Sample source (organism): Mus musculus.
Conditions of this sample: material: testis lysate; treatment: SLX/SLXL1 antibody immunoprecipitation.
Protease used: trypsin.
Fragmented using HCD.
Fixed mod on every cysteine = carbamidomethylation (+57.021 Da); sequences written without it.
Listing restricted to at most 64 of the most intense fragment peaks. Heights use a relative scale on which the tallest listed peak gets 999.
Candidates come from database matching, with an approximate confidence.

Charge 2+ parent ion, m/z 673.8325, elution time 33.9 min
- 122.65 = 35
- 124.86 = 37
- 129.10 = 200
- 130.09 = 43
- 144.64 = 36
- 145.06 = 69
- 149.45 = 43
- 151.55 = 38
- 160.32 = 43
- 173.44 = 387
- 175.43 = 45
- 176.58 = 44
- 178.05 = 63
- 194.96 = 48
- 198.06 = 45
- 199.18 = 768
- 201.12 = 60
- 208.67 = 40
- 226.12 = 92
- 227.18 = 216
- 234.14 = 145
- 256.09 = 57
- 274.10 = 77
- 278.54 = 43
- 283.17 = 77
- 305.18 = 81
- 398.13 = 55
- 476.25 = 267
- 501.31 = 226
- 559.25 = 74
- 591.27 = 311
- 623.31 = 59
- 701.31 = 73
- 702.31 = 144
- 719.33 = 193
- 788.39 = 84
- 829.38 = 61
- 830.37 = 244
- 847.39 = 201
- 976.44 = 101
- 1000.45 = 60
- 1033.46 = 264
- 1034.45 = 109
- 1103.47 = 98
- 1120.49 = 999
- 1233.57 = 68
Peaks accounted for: 234.14 -> y2 +SK | 305.18 -> y3 +A | 476.25 -> y5 +GN | 591.27 -> y6 +D | 719.33 -> y7 +Q | 847.39 -> y8 +Q | 976.44 -> y9 +E | 1033.46 -> y10 +G | 1120.49 -> y11 +S | 1233.57 -> y12 +L | 227.18 -> b2 +LL | 129.10 -> y1-18 | 130.09 -> y1-17 | 701.31 -> y7-18 | 702.31 -> y7-17 | 829.38 -> y8-18 | 830.37 -> y8-17 | 1103.47 -> y11-17 | 199.18 -> a2 | 145.06 -> int(SG) | 201.12 -> int(LS) | 256.09 -> int(SGE-18) | 274.10 -> int(SGE)
Best hit: LLSGEQQDGNASK, probability 99%
Precursor error: +2.3 ppm | Termini: one end was not made by the enzyme | Stretches of unproven order: G9-N10, S12-K13